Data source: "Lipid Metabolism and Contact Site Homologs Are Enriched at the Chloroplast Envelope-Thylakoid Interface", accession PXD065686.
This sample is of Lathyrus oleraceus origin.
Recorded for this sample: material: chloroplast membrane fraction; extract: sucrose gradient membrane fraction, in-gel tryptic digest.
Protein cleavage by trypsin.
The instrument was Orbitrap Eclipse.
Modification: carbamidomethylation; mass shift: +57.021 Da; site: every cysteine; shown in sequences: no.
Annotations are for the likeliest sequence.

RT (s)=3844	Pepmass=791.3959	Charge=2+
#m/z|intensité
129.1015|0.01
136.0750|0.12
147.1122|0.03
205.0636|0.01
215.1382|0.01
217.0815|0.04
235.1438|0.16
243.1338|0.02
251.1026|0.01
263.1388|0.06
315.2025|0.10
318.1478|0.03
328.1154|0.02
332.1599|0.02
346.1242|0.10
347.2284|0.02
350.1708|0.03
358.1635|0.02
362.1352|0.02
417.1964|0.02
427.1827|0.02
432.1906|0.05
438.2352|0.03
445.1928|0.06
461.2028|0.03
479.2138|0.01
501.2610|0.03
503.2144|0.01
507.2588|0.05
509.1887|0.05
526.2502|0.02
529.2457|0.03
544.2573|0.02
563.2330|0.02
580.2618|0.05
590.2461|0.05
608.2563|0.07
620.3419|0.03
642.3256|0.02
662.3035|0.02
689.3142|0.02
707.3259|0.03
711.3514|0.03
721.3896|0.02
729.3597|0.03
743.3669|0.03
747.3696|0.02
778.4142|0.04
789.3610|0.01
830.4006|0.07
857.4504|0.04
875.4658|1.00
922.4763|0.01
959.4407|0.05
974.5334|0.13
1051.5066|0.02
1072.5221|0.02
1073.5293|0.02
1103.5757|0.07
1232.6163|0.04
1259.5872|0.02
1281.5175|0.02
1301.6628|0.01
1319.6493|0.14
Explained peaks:
m/z 129.1015: y1-H2O
m/z 136.0750: Imm-Y
m/z 147.1122: y1
m/z 215.1382: int(TL)
m/z 217.0815: int(SE)
m/z 235.1438: a2
m/z 251.1026: int(YS)
m/z 263.1388: b2
m/z 328.1154: int(SEE-H2O)
m/z 332.1599: b3-H2O
m/z 346.1242: int(SEE)
m/z 347.2284: y3
m/z 350.1708: b3
m/z 358.1635: int(EEV)
m/z 432.1906: int(GTLC)
m/z 438.2352: y8++
m/z 445.1928: int(SEEV)
m/z 461.2028: b4-H2O
m/z 479.2138: b4
m/z 507.2588: y4
m/z 509.1887: int(YSEE)
m/z 529.2457: int(PGTLC)
m/z 580.2618: a5
m/z 590.2461: b5-H2O
m/z 608.2563: b5
m/z 620.3419: y5
m/z 689.3142: b6-H2O
m/z 707.3259: b6
m/z 721.3896: y6
m/z 778.4142: y7
m/z 857.4504: y8-H2O
m/z 875.4658: y8
m/z 974.5334: y9
m/z 1103.5757: y10
m/z 1232.6163: y11
m/z 1319.6493: y12
Match: VYSEEVPGTLCSLK
Estimated confidence: very strong, 99%
Mods: only the fixed ones; Error: +1.0 ppm; From protein: Transmembrane protein (KIW84_010389, A0A9D5BDN5); Residues: 115-128; Species: Pisum sativum; Neutral mass: 1580.777 Da; Residues whose order the peaks leave open: V1-Y2, S12-L13